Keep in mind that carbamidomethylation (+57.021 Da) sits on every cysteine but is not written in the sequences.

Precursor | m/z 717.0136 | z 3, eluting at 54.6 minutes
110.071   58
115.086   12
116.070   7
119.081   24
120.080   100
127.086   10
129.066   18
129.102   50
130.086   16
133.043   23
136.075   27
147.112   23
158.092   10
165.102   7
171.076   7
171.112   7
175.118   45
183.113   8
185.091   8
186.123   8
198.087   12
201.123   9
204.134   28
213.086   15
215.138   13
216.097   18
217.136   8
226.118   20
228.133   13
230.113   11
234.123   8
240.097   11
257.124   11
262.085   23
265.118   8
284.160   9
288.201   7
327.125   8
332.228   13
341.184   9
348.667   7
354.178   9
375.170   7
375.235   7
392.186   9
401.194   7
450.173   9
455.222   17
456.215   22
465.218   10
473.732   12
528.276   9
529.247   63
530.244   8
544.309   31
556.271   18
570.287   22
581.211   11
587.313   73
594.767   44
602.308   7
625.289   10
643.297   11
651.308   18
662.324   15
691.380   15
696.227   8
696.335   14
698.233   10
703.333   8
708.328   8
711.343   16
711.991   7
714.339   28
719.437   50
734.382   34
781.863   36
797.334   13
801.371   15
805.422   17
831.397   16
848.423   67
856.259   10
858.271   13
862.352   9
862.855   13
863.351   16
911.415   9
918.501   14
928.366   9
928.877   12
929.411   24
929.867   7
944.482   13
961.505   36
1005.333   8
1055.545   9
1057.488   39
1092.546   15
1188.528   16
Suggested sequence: TPQQTSASQQMLNFPDK[+43.0058]GK - 85%
Modified residues: carbamylation on K17 | Chemical formula: C90H145N27O32S | Mass error: -3.7 ppm | Matched intensity: 40% | Cleavages seen: 13 of 18 | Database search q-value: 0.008 | Source protein: SWI/SNF complex subunit SMARCC2 (SMARCC2, Q8TAQ2)
Peak assignments: 120.080 F immonium; 129.102 y1-H2O; 130.086 y1-NH3; 147.112 y1; 171.112 a2; 186.123 y2-H2O; 204.134 y2; 354.178 internal-PQQ; 375.235 y3; 455.222 b4; 528.276 a5; 556.271 b5; 570.287 y5-NH3; 587.313 y5; 625.289 b6-H2O; 643.297 b6; 696.335 b7-H2O; 711.343 precursor-NH3(3+); 714.339 b7; 734.382 y6; 801.371 b8; 831.397 y7-NH3; 848.423 y7; 911.415 b9-H2O; 944.482 y8-NH3; 961.505 y8; 1057.488 b10; 1092.546 y9; 1188.528 b11

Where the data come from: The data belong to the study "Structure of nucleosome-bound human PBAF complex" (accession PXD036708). Organism(s): Homo sapiens. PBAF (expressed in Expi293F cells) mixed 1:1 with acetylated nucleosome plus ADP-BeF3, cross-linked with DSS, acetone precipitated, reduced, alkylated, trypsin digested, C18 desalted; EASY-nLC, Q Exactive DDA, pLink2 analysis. The sample: strain: Expi293F; material: purified recombinant PBAF complex bound to acetylated nucleosome; treatment: DSS cross-linking with ADP-BeF3. The proteins were cleaved with trypsin. These are HCD spectra acquired on Q Exactive.